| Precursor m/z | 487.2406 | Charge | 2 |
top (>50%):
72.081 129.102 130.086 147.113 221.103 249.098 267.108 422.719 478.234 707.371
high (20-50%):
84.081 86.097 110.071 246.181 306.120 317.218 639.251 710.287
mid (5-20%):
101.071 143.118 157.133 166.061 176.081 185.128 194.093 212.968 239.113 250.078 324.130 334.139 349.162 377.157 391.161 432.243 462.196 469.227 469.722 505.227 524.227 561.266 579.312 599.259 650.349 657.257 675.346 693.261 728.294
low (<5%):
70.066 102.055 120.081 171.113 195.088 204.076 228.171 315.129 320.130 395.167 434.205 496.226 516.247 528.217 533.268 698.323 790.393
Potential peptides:
1. EHGAFDAVK (secure)
Calculated monoisotopic mass: 972.4665 Da | Share of listed intensity explained: 75% | Backbone bonds with an ion: 8 of 8 | Source protein: C-1-tetrahydrofolate synthase, cytoplasmic (MTHFD1, A4FUD0) | Location: 776-784 | Protein's organism: Bos taurus | Order not fixed by the main ion series: none
Ion assignments: y1 147.113, y2 246.181, y3 317.218, y4 432.243, y5 579.312, y6 650.349, y7 707.371, y8++ 422.719, b2 267.108, b3 324.130, b4 395.167, b6 657.257, b7 728.294, y1-H2O 129.102, y1-NH3 130.086, y2-H2O 228.171, b2-H2O 249.098, b3-H2O 306.120, b4-H2O 377.157, b5-H2O 524.227, b6-H2O 639.251, b6-H2O++ 320.130, b7-H2O 710.287, a1 102.055, a2 239.113, parent-H2O++ 478.234, AV-CO internal 143.118, AV internal 171.113, HG internal 195.088, AFD internal 334.139, GAFD internal 391.161, imm(V) 72.081, imm(K-NH3) 84.081, imm(H) 110.071, imm(F) 120.081

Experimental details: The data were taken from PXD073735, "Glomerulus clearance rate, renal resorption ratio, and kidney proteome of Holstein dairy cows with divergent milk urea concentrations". The sample was prepared from Bos taurus. Protease for the digest: trypsin. The instrument used was Q Exactive HF.